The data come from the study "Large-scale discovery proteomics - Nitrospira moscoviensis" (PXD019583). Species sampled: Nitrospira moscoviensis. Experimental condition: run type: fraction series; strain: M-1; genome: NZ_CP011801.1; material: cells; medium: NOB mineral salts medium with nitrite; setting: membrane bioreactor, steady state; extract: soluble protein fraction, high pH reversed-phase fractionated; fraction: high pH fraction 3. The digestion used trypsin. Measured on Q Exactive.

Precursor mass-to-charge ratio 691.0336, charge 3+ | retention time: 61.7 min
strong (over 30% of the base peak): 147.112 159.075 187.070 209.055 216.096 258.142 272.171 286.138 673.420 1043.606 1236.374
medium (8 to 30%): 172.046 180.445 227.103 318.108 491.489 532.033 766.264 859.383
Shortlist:
* DAVGESQIEVDLAAPTTVKK: probable, 90%
PTMs: none
Chemical formula: C89H151N23O33
Calculated monoisotopic mass: 2070.0845 Da
Precursor mass error: -2.7 ppm
Protein: MoaD/ThiS family protein (NITMOv2_1868, A0A0K2GBG1)
Species: Nitrospira moscoviensis
Observed mass: 2070.079 Da
Order not shown by the fragments: D1-A2, G4-V10, D11-A14, P15-K19
Fragment ions: 147.112 is y1 | 159.075 is a2 | 187.070 is b2 | 216.096 is internal-SQ | 258.142 is a3 | 286.138 is b3 | 673.420 is y6 | 1043.606 is y10